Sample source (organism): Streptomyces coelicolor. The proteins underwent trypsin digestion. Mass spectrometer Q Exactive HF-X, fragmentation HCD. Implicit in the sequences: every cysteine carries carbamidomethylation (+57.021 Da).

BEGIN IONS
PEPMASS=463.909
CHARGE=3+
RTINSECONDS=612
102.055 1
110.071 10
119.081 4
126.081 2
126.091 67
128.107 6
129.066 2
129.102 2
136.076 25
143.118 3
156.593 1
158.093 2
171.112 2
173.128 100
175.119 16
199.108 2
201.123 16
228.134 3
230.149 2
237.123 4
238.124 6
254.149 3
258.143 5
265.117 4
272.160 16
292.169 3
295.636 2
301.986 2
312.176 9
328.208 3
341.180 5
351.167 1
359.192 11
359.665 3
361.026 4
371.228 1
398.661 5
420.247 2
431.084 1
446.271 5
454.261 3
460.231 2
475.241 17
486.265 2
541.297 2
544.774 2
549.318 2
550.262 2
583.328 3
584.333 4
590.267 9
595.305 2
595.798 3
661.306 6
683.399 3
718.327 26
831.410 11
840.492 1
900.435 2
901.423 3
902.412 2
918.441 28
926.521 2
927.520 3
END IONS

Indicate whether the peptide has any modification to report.
Yes. Mods: acetylation on K4.

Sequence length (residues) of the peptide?
12 amino acid residues.

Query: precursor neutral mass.
With 1.00728 as the proton mass, (m/z − 1.00728) × 3 = 1388.705 Da.

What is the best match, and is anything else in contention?
SITK[+42.0106]SLGADYHR
Confidence: 0.99

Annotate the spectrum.
- 110.071: H immonium
- 126.091: K(ac)-NH3 immonium
- 129.066: internal GA
- 136.076: Y immonium
- 143.118: K(ac) immonium
- 156.593: y2²⁺
- 158.093: y1-NH3
- 171.112: internal LG
- 173.128: a2
- 175.119: y1
- 201.123: b2
- 230.149: internal K[+42.0106]S-CO
- 238.124: y3²⁺
- 254.149: internal TK[+42.0106]-H2O
- 258.143: internal K[+42.0106]S
- 272.160: internal TK[+42.0106]
- 295.636: y4²⁺
- 312.176: y2
- 341.180: internal TK[+42.0106]S-H2O
- 359.192: internal TK[+42.0106]S
- 359.665: y6²⁺
- 371.228: internal K[+42.0106]SL
- 454.261: b4-H2O
- 475.241: y3
- 541.297: b5-H2O
- 544.774: y9²⁺
- 590.267: y4
- 595.305: y10²⁺
- 661.306: y5
- 718.327: y6
- 831.410: y7
- 900.435: y8-H2O
- 901.423: y8-NH3
- 918.441: y8

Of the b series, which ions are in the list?
b2.